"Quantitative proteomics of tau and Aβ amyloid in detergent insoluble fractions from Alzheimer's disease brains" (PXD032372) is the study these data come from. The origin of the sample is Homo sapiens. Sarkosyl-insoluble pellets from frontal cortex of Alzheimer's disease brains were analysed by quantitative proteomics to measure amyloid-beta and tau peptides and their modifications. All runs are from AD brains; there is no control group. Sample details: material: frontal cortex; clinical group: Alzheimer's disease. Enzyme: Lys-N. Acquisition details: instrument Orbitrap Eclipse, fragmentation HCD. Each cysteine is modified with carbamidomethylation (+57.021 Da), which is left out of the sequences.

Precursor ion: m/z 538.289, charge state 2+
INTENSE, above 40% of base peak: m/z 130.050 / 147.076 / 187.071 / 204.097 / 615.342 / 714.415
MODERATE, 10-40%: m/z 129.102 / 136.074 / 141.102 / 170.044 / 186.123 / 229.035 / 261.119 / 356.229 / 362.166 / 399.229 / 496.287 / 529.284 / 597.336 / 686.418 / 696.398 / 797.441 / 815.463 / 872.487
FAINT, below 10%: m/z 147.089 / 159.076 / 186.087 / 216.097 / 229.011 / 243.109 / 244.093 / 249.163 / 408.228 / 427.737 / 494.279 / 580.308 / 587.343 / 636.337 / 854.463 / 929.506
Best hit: GKGLSATVTGGQ
Reliability: fair
Observed mass: 1074.563 Da
Matched peaks: [(147.076, "y1"), (204.097, "y2"), (261.119, "y3"), (362.166, "y4"), (186.123, "b2"), (356.229, "b4"), (615.342, "b7"), (714.415, "b8"), (815.463, "b9"), (408.228, "b9²⁺"), (872.487, "b10"), (929.506, "b11"), (130.050, "y1-NH3"), (186.087, "y2-H2O"), (187.071, "y2-NH3"), (243.109, "y3-H2O"), (244.093, "y3-NH3"), (496.287, "b6-H2O"), (597.336, "b7-H2O"), (696.398, "b8-H2O"), (797.441, "b9-H2O"), (399.229, "b9-H2O²⁺"), (854.463, "b10-H2O"), (427.737, "b10-H2O²⁺"), (686.418, "a8"), (529.284, "precursor-H2O²⁺"), (159.076, "int(SA)"), (216.097, "int(TGG)")]